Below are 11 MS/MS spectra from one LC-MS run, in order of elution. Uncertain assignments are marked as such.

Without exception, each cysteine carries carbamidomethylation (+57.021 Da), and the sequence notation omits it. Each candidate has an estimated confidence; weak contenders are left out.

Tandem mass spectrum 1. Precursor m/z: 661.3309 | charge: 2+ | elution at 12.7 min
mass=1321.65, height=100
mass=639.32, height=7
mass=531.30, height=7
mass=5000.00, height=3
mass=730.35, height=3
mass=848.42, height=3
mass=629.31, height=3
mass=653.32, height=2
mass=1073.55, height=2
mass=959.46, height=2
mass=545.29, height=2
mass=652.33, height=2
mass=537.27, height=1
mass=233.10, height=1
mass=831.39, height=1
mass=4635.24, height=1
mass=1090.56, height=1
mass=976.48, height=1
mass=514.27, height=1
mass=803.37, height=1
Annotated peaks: 531.30 is y4+, 848.42 is y7+ +TTD, 976.48 is y8+ +Q, 545.29 is y9++ +I, 514.27 is y4-NH3+, 730.35 is y6-NH3+, 831.39 is y7-NH3+, 959.46 is y8-NH3+, 652.33 is parent-H2O++, 1321.65 is parent+
Assignment: TMIQTTDAERR (confidence 90%)
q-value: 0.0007 | Neutral mass: 1320.647 Da

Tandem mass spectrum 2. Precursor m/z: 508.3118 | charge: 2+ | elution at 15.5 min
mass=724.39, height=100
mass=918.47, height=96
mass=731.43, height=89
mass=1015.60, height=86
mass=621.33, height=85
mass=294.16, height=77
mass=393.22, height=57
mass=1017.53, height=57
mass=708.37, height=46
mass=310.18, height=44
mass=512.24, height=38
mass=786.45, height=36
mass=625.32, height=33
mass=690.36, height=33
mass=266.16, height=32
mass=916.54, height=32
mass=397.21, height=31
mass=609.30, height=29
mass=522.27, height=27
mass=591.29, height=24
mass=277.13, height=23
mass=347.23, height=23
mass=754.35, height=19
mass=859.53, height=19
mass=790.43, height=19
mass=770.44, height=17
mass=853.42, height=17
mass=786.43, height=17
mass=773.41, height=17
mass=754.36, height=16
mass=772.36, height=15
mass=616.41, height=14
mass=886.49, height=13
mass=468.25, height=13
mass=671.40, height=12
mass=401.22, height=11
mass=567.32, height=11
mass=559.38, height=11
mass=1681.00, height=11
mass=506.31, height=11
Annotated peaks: 347.23 is y3+ +TVK, 559.38 is y5+ +VI, 616.41 is y6+ +G, 731.43 is y7+ +D, 859.53 is y8+ +K, 916.54 is y9+ +G, 770.44 is b8+
Assignment: VGKDGVITVK (confidence 99%)
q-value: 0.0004 | Neutral mass: 1014.609 Da

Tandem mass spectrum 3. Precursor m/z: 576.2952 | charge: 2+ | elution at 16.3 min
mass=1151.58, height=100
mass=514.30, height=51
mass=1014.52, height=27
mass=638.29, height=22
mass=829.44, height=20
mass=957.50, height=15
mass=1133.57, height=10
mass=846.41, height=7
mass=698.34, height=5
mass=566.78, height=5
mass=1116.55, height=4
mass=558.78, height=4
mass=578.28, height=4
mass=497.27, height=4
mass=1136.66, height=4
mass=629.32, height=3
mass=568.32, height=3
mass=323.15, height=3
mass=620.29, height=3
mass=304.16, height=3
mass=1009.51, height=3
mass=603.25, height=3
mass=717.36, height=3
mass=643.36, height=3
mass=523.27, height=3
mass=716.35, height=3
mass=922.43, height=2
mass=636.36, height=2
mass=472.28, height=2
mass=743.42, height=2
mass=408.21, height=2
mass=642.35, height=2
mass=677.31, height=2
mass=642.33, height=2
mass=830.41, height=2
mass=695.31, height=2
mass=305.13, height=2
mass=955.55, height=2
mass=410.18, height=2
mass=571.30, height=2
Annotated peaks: 304.16 is y2+ +ER, 514.30 is y4+ +PI, 629.32 is y5+ +D, 829.44 is y7+ +SI, 957.50 is y8+ +Q, 1014.52 is y9+ +G, 323.15 is b3+ +HGQ, 410.18 is b4+ +S, 523.27 is b5+ +I, 638.29 is b6+ +D, 497.27 is y4-NH3+, 620.29 is b6-H2O+, 830.41 is b8-H2O+, 1151.58 is parent+
Assignment: HGQSIDPIER (confidence 99%)
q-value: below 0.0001 | Neutral mass: 1150.576 Da

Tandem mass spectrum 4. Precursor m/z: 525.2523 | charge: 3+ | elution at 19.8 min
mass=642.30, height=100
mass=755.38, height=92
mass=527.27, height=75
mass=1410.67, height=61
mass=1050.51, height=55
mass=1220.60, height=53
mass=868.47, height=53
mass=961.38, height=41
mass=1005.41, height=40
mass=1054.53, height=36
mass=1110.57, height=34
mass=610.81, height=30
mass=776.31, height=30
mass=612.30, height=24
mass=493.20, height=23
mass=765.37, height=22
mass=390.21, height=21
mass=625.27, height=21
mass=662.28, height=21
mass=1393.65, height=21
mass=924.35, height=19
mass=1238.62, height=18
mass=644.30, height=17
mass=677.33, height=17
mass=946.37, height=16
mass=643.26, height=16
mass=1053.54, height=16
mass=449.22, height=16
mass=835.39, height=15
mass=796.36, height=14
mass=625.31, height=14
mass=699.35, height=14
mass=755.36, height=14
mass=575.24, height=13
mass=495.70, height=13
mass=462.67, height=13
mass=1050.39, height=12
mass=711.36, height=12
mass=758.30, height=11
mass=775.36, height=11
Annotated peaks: 390.21 is y3+ +SQR, 527.27 is y4+ +H, 642.30 is y5+ +D, 755.38 is y6+ +I, 868.47 is y7+ +L, 1053.54 is y9+ +GQ, 1110.57 is y10+ +G, 1238.62 is y11+ +Q, 677.33 is y12++ +D, 1410.67 is y13+ +G, 625.27 is y5-NH3+, 610.81 is y11-H2O++, 1393.65 is y13-NH3+
Assignment: YGDQGGQLIDHSQR (confidence 99%)
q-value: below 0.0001 | Neutral mass: 1572.735 Da

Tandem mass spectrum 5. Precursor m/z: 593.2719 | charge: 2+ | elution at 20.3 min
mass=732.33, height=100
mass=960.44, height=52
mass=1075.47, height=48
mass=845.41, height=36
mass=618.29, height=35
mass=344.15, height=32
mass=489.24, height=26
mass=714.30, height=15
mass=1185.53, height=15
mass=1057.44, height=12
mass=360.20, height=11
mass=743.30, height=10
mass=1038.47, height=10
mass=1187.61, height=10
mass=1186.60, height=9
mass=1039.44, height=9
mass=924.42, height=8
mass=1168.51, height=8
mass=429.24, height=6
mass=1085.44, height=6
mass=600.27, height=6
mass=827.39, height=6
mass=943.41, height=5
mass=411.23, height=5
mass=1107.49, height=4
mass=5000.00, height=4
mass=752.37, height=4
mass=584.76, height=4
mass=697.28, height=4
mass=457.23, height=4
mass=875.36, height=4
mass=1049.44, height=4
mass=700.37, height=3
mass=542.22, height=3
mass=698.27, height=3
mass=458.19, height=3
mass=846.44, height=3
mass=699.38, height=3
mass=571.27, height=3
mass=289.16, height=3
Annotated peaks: 752.37 is y6+, 924.42 is y8+ +GD, 1038.47 is y9+ +N, 1039.44 is b9+, 584.76 is parent-NH3++, 1185.53 is parent+
Assignment: FNGDHFSAYK (confidence 90%)
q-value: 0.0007 | Neutral mass: 1184.529 Da

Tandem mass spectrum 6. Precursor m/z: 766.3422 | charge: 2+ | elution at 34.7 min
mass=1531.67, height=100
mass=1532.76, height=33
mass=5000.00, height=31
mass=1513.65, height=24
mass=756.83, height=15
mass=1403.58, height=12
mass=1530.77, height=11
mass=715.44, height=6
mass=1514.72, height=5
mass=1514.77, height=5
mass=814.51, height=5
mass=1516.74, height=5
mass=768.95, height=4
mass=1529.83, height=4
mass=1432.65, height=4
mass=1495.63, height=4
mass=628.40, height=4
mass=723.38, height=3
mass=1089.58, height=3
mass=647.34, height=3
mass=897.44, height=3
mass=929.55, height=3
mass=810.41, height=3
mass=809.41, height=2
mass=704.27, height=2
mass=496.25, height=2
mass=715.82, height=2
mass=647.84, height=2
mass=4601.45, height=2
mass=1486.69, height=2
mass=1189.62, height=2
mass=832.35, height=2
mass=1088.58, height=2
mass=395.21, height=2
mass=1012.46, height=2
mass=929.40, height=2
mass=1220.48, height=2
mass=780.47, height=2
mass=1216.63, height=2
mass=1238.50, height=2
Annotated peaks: 929.40 is y7+, 1403.58 is y11+, 832.35 is b7+, 1238.50 is b10+ +YNE, 1220.48 is b10-H2O+, 1531.67 is parent+
Assignment: KPDFDNDYNEFK (confidence 90%)
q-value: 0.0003 | Neutral mass: 1530.670 Da

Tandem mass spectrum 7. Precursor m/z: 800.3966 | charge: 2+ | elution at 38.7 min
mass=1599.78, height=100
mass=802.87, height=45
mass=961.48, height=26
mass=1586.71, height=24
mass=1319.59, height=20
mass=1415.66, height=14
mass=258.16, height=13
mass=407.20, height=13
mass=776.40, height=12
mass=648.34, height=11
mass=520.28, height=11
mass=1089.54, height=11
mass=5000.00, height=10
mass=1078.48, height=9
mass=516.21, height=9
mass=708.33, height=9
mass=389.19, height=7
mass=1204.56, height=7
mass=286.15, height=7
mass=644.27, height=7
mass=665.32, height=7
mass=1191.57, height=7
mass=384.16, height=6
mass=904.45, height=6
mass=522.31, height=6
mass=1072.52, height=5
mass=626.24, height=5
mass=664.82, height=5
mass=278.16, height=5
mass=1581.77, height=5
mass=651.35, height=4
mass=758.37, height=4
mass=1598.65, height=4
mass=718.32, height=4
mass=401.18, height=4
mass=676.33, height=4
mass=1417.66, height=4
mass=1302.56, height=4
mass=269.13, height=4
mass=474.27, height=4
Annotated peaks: 474.27 is y4+, 676.33 is y6+ +SD, 1078.48 is y9+ +ECI, 1191.57 is y10+ +L, 664.82 is y11++ +H, 1415.66 is y12+ +S, 708.33 is y12++, 522.31 is b5+, 651.35 is b6+ +E, 1599.78 is parent+, 665.32 is y11++ 13C
Assignment: AISHLECISDEGIR (confidence 90%)
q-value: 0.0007 | Neutral mass: 1598.779 Da

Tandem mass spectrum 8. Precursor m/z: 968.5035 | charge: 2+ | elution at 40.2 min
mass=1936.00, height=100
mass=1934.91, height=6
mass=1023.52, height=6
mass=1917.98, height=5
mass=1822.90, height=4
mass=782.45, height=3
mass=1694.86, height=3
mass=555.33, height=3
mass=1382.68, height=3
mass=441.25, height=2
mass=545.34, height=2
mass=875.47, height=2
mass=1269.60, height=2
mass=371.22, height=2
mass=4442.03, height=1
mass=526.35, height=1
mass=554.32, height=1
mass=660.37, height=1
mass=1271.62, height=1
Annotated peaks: 545.34 is y4+, 660.37 is y5+ +D, 1023.52 is y8+ +PEH, 1269.60 is y10+ +DM, 1382.68 is y11+ +L, 1694.86 is y14+ +QAI, 1822.90 is y15+ +Q, 441.25 is b4+, 782.45 is b7+ +ILD, 1936.00 is parent+
Assignment: IQQAILDMPEHDEIKR (confidence 99%)
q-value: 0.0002 | Neutral mass: 1934.992 Da

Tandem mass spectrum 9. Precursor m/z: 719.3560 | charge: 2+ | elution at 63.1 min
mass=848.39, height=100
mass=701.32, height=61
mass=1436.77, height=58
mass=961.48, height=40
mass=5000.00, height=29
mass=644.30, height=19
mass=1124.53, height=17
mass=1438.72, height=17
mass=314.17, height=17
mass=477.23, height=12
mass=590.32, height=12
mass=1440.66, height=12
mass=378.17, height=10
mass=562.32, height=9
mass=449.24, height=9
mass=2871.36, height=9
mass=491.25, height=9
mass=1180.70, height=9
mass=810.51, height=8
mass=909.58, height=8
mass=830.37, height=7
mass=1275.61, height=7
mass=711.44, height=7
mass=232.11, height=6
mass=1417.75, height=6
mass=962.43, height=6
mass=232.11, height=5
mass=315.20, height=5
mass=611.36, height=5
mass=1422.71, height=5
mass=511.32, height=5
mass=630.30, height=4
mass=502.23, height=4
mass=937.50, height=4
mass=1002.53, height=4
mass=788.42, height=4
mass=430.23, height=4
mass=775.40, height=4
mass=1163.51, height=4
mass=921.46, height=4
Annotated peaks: 644.30 is y6+, 701.32 is y7+ +G, 848.39 is y8+ +F, 961.48 is y9+ +I, 1124.53 is y10+ +Y, 314.17 is b3+ +VDV, 477.23 is b4+ +Y, 590.32 is b5+ +I, 562.32 is a5+, 378.17 is internal-DVY, 491.25 is internal-DVYI
Assignment: VDVYIFGPEDGAR (confidence 90%)
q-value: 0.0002 | Neutral mass: 1436.697 Da

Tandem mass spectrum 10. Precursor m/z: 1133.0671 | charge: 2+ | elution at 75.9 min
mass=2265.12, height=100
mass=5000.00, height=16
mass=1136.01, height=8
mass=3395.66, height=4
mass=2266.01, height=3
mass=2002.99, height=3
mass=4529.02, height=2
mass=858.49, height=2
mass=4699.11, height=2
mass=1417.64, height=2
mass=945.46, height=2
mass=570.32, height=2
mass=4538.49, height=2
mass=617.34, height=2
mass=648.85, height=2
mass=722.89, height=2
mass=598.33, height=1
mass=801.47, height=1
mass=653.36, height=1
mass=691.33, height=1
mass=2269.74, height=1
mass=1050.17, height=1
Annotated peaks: 801.47 is y7+, 858.49 is y8+ +G, 945.46 is y18++, 2002.99 is y19+ +L, 2265.12 is parent+
Assignment: YVLISGCDTGFGHGLAIELDK (confidence 65%) or YVLISGCDTGFGHGLALELDK (confidence 25%)
Mass alone cannot separate the I and L versions.
Neutral mass: 2264.120 Da

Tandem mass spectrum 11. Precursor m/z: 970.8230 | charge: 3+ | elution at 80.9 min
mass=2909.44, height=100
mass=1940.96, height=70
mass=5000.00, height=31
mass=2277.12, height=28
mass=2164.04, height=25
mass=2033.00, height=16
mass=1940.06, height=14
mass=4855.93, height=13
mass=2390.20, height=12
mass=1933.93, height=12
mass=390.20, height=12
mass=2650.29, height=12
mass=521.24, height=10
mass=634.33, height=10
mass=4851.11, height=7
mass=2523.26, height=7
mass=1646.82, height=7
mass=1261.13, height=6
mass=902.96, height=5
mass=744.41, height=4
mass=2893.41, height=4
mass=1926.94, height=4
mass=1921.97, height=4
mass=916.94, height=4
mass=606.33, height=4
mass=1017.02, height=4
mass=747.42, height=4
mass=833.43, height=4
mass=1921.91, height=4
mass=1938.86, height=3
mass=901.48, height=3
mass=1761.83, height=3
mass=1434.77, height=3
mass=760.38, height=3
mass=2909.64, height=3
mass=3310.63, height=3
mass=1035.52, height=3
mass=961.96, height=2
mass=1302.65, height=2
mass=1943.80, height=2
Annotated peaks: 833.43 is y7+, 1646.82 is y16+, 1761.83 is y17+ +D, 916.94 is y18++ +A, 1933.93 is y19+ +T, 2033.00 is y20+ +V, 1017.02 is y20++, 2164.04 is y21+ +M, 2277.12 is y22+ +L, 2390.20 is y23+ +I, 1261.13 is y24++ +M, 2650.29 is y25+ +E, 390.20 is b3+ +FLE, 521.24 is b4+ +M, 634.33 is b5+ +I, 747.42 is b6+ +L, 1940.96 is b19+, 606.33 is a5+
Assignment: FLEMILMVTADHGPAVSGAHNTIVCAR (confidence 90%)
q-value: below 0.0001 | Neutral mass: 2909.447 Da

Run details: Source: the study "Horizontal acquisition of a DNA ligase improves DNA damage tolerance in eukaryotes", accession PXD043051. Sample organism: Adineta vaga. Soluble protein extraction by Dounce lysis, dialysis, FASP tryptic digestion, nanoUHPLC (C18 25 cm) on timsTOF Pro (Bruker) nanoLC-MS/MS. Recorded for this sample: material: whole animal soluble protein extract. For digestion, trypsin was used. The experiment used timsTOF Pro as its mass spectrometer.